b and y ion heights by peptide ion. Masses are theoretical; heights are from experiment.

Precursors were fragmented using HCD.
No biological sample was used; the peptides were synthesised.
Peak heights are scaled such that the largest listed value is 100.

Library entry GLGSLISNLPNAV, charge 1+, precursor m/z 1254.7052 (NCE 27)
855.493 = 100% b9
400.219 = 98% y4
742.409 = 29% b8
513.303 = 26% y5
428.250 = 20% b5
541.334 = 19% b6
714.378 = 19% y7
1137.626 = 14% b12
628.366 = 10% b7
315.166 = 8% b4
627.346 = 6% y6
952.546 = 3% b10
1066.589 = 3% b11
228.134 = 2% b3
940.546 = 2% y9
1084.600 = 2% y11
303.166 = 1% y3

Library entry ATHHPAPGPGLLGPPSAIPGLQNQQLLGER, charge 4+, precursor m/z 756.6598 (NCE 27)
676.868 = 100% y12²⁺
836.452 = 83% b18²⁺
779.910 = 60% b17²⁺
361.183 = 38% y3
603.823 = 37% b13²⁺
518.770 = 33% b11²⁺
1352.728 = 31% y12
957.511 = 27% y8
715.410 = 26% y6
474.267 = 24% y4
575.312 = 24% b12²⁺
587.351 = 24% y5
1206.638 = 23% b13
909.497 = 22% y17²⁺
462.228 = 16% b10²⁺
615.300 = 16% b6
843.468 = 14% y7
913.489 = 14% b20²⁺
1085.570 = 14% y9
1149.616 = 14% b12
652.349 = 11% b14²⁺
744.391 = 11% b16²⁺
970.031 = 11% b21²⁺
1036.532 = 11% b11
447.210 = 8% b4
938.008 = 8% y18²⁺
1034.060 = 8% b22²⁺
175.119 = 7% y1
733.410 = 7% y13²⁺
543.289 = 5% y9²⁺
1255.675 = 5% y11
422.238 = 4% y7²⁺
479.259 = 4% y8²⁺
700.875 = 4% b15²⁺
770.410 = 4% b24³⁺
923.448 = 4% b10
1091.082 = 4% b23²⁺
1671.897 = 4% b18
304.162 = 3% y2
769.374 = 3% b8
813.096 = 3% b25³⁺
860.971 = 3% y16²⁺
310.151 = 2% b3
590.321 = 2% b19³⁺
599.831 = 2% y10²⁺
850.791 = 2% b26³⁺
994.550 = 2% y19²⁺
1155.111 = 2% b24²⁺
1219.140 = 2% b25²⁺
435.235 = 1% b14³⁺
520.276 = 1% b17³⁺
544.263 = 1% b5
1156.640 = 1% y23²⁺

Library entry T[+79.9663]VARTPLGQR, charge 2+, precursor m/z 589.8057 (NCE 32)
499.299 = 100% y9²⁺
175.119 = 22% y1
570.336 = 19% y5
671.383 = 18% y6
449.764 = 17% y8²⁺
414.246 = 4% y7²⁺

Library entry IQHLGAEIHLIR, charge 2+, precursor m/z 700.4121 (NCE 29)
579.841 = 100% y10²⁺
908.531 = 93% y8
379.209 = 56% b3
1021.615 = 46% y9
1158.674 = 33% y10
175.119 = 17% y1
492.293 = 14% b4
242.150 = 11% b2
651.430 = 10% y5
851.510 = 10% y7
538.346 = 8% y4
780.473 = 7% y6
288.203 = 5% y2
401.287 = 5% y3
643.870 = 5% y11²⁺
749.394 = 5% b7
549.314 = 4% b5
511.311 = 3% y9²⁺
620.352 = 2% b6
1112.621 = 2% b10
1225.705 = 2% b11

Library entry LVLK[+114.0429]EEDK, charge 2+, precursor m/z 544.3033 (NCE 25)
875.447 = 100% y6
213.160 = 43% b2
438.227 = 35% y6²⁺
762.363 = 25% y5
487.761 = 17% y7²⁺
974.515 = 11% y7
520.225 = 9% y4
262.140 = 6% y2
326.244 = 5% b3
568.382 = 4% b4
147.113 = 3% y1
826.467 = 3% b6
941.494 = 3% b7
391.182 = 2% y3

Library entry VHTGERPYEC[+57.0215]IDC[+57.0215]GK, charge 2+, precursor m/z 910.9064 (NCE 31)
364.165 = 100% y3
1457.648 = 79% b12
237.135 = 70% b2
479.192 = 44% y4
861.372 = 39% y14²⁺
1584.678 = 38% y13
792.843 = 37% y13²⁺
204.134 = 26% y2
729.328 = 22% b12²⁺
1069.506 = 22% b9
1141.465 = 21% y9
338.182 = 19% b3
680.347 = 19% b6
752.307 = 19% y6
1342.621 = 19% b11
809.343 = 18% b13²⁺
615.272 = 15% b10²⁺
837.854 = 15% b14²⁺
1483.630 = 15% y12
592.276 = 14% y5
147.113 = 11% y1
881.349 = 9% y7
1229.537 = 8% b10
1297.566 = 8% y10
524.246 = 6% b5
940.464 = 6% b8
1674.700 = 5% b14

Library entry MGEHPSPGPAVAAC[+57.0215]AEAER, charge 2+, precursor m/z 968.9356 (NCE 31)
1482.701 = 100% y15
1298.616 = 54% y13
455.171 = 45% b4
649.812 = 22% y13²⁺
1385.648 = 16% y14
639.255 = 15% b6
877.383 = 14% y8
1144.542 = 12% y11
741.854 = 11% y15²⁺
810.383 = 9% y16²⁺
1201.563 = 9% y12
175.119 = 6% y1
806.346 = 6% y7
976.452 = 6% y9
693.328 = 5% y14²⁺
375.199 = 4% y3
552.224 = 4% b5
903.415 = 4% y18²⁺
572.774 = 3% y11²⁺
735.309 = 3% y6
1060.488 = 3% b11
1131.525 = 3% b12
601.285 = 2% y12²⁺
736.308 = 2% b7
793.330 = 2% b8
1202.562 = 2% b13
1762.752 = 2% b18

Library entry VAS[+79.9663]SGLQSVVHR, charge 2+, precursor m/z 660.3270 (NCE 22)
575.274 = 100% y10²⁺
312.178 = 74% y2
411.246 = 72% y3
597.347 = 71% y5
725.405 = 67% y6
491.775 = 58% y9²⁺
982.543 = 47% y9
175.119 = 38% y1
895.511 = 32% y8
1145.535 = 28% b11
338.111 = 27% b3
838.489 = 25% y7
510.315 = 19% y4
171.113 = 16% b2
1149.541 = 14% y10
1008.476 = 12% b10

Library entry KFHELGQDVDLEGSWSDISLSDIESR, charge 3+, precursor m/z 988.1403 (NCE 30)
906.453 = 100% y8
1221.596 = 68% y11
706.337 = 63% y6
1019.537 = 34% y9
1134.564 = 30% y10
585.283 = 29% b10²⁺
819.421 = 27% y7
504.278 = 19% y4
619.305 = 19% y5
778.373 = 19% b14²⁺
262.151 = 16% y2
955.463 = 16% b8
655.356 = 15% b5
972.442 = 14% b17²⁺
1169.559 = 14% b10
542.272 = 12% b4
391.194 = 11% y3
641.825 = 11% b11²⁺
1411.685 = 11% b12
840.436 = 7% b7
1072.500 = 7% b19²⁺
175.119 = 6% y1
871.413 = 6% b15²⁺
1054.532 = 6% b9
1282.643 = 6% b11
1407.675 = 6% y12
1494.707 = 6% y13
478.235 = 5% b8²⁺
734.857 = 5% b13²⁺
1551.729 = 5% y14
1555.739 = 5% b14
413.230 = 4% b3
527.769 = 4% b9²⁺
776.368 = 4% y14²⁺

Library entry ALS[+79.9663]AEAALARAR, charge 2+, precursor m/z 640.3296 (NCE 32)
464.770 = 100% y9²⁺
364.730 = 97% y7²⁺
175.119 = 52% y1
728.453 = 41% y7
857.495 = 28% y8
657.415 = 26% y6
928.532 = 25% y9
473.294 = 23% y4
586.378 = 21% y5
246.156 = 18% y2
185.128 = 16% b2
429.251 = 16% y8²⁺
548.269 = 12% y10²⁺
329.211 = 10% y6²⁺
402.257 = 6% y3

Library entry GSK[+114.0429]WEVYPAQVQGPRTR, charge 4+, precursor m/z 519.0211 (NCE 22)
555.312 = 100% y10²⁺
370.544 = 27% y10³⁺
801.389 = 17% b6
636.844 = 12% y11²⁺
424.898 = 9% y11³⁺
506.786 = 6% y9²⁺
702.321 = 4% b5
964.452 = 4% b7
387.199 = 3% b3
471.267 = 3% y8²⁺
482.730 = 3% b7²⁺
686.378 = 3% y12²⁺
401.198 = 2% b6²⁺
407.238 = 1% y7²⁺

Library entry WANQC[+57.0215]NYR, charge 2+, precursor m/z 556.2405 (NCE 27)
854.357 = 100% y6
925.394 = 60% y7
258.124 = 34% b2
612.256 = 30% y4
740.314 = 29% y5
427.682 = 16% y6²⁺
452.225 = 9% y3
175.119 = 7% y1
338.182 = 7% y2
372.167 = 7% b3
463.201 = 4% y7²⁺
500.225 = 4% b4
370.661 = 3% y5²⁺
937.362 = 3% b7

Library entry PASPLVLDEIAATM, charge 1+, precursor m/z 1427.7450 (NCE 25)
1035.572 = 100% b10
1106.609 = 92% b11
922.488 = 82% b9
1177.646 = 71% b12
565.334 = 50% b6
1278.694 = 50% b13
793.445 = 47% b8
678.419 = 38% b7
1172.623 = 15% y11
466.266 = 14% b5
256.129 = 7% b3